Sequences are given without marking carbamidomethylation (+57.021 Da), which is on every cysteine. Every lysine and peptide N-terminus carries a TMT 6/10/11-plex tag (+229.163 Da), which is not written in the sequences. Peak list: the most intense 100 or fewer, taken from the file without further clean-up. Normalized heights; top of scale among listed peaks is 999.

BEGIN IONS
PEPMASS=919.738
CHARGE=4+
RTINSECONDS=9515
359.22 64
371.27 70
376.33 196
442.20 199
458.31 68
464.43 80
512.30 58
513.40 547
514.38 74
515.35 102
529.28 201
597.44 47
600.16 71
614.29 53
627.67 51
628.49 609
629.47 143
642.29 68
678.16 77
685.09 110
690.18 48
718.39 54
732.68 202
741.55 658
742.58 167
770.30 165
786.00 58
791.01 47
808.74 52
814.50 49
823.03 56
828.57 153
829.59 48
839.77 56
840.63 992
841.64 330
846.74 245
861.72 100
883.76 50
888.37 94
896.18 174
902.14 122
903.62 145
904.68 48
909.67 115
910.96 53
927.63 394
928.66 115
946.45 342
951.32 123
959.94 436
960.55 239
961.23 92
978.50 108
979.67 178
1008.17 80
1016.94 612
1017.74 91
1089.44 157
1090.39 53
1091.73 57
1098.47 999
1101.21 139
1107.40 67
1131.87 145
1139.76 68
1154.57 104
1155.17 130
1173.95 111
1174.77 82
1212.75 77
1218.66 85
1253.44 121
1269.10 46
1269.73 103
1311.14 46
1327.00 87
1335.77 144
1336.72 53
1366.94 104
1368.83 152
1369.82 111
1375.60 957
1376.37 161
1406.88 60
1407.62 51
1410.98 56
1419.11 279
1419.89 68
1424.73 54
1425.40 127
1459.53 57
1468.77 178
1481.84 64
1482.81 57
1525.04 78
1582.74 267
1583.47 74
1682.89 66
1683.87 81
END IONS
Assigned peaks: y1 = 376.33, y2 = 513.40, y5 = 828.57, y12^2+ = 786.00, y14^2+ = 896.18, y16^2+ = 959.94, y18^2+ = 1098.47, y19^2+ = 1154.57, y19^3+ = 770.30, y21^3+ = 846.74, y22^2+ = 1327.00, y24^2+ = 1419.11, y24^3+ = 946.45, b1 = 359.22, b2 = 458.31, b3 = 515.35, b6 = 840.63, b9 = 1139.76, b11 = 1368.83, b11^2+ = 685.09, b12 = 1481.84, b19^2+ = 1131.87, b25^2+ = 1424.73, b28^2+ = 1582.74, y6^2+ or b7^2+ = 464.43, b4 or y3 = 628.49, y4 or b5 = 741.55, b7-18 or y6-18 = 909.67, y6 or b7 = 927.63, y17^2+ or y26^3+ = 1016.94, y23^2+ or b24^2+ = 1375.60, y2 13C = 514.38, y5 13C = 829.59, b6 13C = 841.64, b11 13C = 1369.82, b12 13C = 1482.81
Candidates, best first:
1) EVGILVSPDNDIYIAGGYRPSSSEVSIDHK - 99%
Molecular formula: C157[13C]8H261N39[15N]2O53
Calculated monoisotopic mass: 3674.9198 Da
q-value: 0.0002
Order not fixed by the main ion series: I4-V6, S7-P8, N10-D11, Y13-I14, A15-G16, G17-Y18, P20-V25, S26-D28

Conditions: The specimen is from Homo sapiens. Recorded for this sample: run type: fraction series; strain: Jurkat; material: cells; health: T-cell acute lymphoblastic leukemia cell line; time: 4 hours; tmt channels: vehicle (DMSO) x3, ALV1 1 µM, ALV2 1 µM; fraction: 18. Proteins were subjected to digestion with trypsin. The mass spectrometer used was Orbitrap Fusion Lumos, with CID as the fragmentation method. Fragment m/z values are accurate only to about 0.5.